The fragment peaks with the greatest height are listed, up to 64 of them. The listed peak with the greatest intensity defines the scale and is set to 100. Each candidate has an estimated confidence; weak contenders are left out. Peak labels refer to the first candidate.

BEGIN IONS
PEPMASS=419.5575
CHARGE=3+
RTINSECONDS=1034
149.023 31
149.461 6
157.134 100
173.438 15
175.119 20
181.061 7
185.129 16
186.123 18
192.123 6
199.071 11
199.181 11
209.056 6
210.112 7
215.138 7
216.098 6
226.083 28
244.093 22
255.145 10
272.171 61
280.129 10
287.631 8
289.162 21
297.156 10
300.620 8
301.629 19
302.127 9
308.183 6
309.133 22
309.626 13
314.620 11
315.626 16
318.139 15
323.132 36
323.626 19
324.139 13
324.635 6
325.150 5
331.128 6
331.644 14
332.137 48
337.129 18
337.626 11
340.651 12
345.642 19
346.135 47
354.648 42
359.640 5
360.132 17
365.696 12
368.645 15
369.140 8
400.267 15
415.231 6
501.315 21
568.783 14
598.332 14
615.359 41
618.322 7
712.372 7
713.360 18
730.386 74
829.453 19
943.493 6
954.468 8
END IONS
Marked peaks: 175.119 [y1 +R], 272.171 [y2 +P], 400.267 [y3 +K], 501.315 [y4 +T], 615.359 [y5 +N], 308.183 [y5²⁺], 730.386 [y6 +D], 365.696 [y6²⁺], 829.453 [y7 +V], 415.231 [y7²⁺], 943.493 [y8 +N], 185.129 [b2 +AI], 255.145 [y2-NH3], 192.123 [y3-NH3²⁺], 598.332 [y5-NH3], 712.372 [y6-H2O], 713.360 [y6-NH3], 157.134 [a2], 331.128 [internal DNT]
Best hit: AIENVDNTKPR [near certain, 99%]
Mods: none | Theoretical neutral mass: 1255.6521 Da | Mass error: -1.1 ppm | Intensity explained: 39% | Protein's organism: Clostridioides difficile | Neutral mass: 1255.651 Da | Order not shown by the fragments: A1-I2

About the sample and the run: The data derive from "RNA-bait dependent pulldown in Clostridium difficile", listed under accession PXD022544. The sample originates from Clostridioides difficile 630. Sample conditions: strain: 630; material: cell lysate; extract: RNA-bait pull-down eluate (streptavidin beads). Protease for the digest: trypsin. Fragmentation: HCD; instrument: Orbitrap Fusion.